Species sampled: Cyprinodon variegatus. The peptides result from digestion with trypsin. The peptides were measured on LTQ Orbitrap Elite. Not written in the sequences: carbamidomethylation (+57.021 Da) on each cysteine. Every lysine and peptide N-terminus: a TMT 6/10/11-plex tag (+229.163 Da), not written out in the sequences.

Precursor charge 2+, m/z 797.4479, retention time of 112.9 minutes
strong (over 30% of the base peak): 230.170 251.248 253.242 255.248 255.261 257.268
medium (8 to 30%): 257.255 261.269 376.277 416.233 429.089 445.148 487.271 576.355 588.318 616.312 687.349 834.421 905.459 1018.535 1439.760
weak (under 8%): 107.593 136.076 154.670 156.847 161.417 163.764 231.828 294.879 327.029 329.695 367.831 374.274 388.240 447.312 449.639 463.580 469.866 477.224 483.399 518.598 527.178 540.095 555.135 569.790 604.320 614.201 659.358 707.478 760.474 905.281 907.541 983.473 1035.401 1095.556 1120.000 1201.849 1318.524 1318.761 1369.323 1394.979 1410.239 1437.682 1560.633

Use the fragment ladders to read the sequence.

The precursor ion (m/z 797.4479, charge 2+) has a neutral mass of 1592.881 Da.

y ions: C-terminus first, starting mass water plus a proton (19.018):
y1 376.277: +357.259 = K(+229.16)
y2 447.312: +71.035 = A
y3 576.355: +129.043 = E
y5 760.474: +184.119 = a gap, perhaps A + L/I
y6 907.541: +147.067 = F
Last y ion to whole peptide (MH+): 686.35 = residues left unassigned

Reading from the N-terminal end, the b series starts at a proton (1.007):
b(n) 416.233: +415.226 = a gap, perhaps W, or A + D, or E + G, after taking off the terminal +229.16
b(n) 487.271: +71.038 = A
b(n) 616.312: +129.041 = E
b(n) 687.349: +71.037 = A
b(n) 834.421: +147.072 = F
b(n) 905.459: +71.038 = A
b(n) 1018.535: +113.076 = L/I
Gap from the last b ion to MH+ - H2O: 557.34 = residues left unassigned

The steps fix (415.226 Da)AEAFALEAK, where a mass stands for residues that they leave open. I and L are not distinguished.

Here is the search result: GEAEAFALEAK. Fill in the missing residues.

Gap 415.226 -> [TMT6plex]-GE (415.227)
The whole peptide comes to 1592.882 Da, against 1592.881 measured.

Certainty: 99%
Explained peaks:
mz,ion
230.170,whole tag
376.277,y1
388.240,a2
416.233,b2
447.312,y2
487.271,b3
576.355,y3
588.318,a4
616.312,b4
659.358,a5
687.349,b5
760.474,y5
834.421,b6
905.459,b7
907.541,y6
1018.535,b8